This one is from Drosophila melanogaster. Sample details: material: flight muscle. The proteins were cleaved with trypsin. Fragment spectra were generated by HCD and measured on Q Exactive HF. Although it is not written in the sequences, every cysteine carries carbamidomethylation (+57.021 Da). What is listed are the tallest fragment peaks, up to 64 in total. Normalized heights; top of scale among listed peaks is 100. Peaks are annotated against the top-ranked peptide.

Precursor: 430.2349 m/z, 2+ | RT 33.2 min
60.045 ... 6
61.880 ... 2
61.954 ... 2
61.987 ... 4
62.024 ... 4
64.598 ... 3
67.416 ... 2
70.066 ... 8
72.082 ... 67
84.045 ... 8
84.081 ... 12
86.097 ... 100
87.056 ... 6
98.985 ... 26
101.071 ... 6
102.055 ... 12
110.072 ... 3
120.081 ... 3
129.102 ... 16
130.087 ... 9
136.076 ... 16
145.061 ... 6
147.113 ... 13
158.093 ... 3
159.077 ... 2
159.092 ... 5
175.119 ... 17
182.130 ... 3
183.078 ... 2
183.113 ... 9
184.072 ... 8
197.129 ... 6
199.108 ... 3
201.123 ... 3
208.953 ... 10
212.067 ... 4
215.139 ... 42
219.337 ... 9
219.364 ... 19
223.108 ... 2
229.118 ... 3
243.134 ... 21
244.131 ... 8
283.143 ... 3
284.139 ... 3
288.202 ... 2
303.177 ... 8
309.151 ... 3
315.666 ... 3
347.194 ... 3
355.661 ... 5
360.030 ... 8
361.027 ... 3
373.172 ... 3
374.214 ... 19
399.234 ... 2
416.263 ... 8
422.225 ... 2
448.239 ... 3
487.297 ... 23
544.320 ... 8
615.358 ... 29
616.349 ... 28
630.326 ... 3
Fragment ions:
imm(L/I) 86.097
imm(V) 72.082
EI-28 internal 215.139
y6 616.349
y5 487.297
EI internal 243.134
y4 374.214
y1 175.119
imm(E) 102.055
y3 303.177
imm(E-18) 84.045
b3 244.131
b2 145.061
a1 60.045
b4 373.172
y1-17 158.093
VE internal 229.118
VE-28 internal 201.123
Assignment: SGVEIAGAR
Match confidence: 0.99
Runners-up: nothing close
Chemical formula: C35H62N12O13
Theoretical neutral mass: 858.4559 Da
Explained intensity: 55%
Bonds covered: 6 of 8
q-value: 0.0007
Neutral mass: 858.455 Da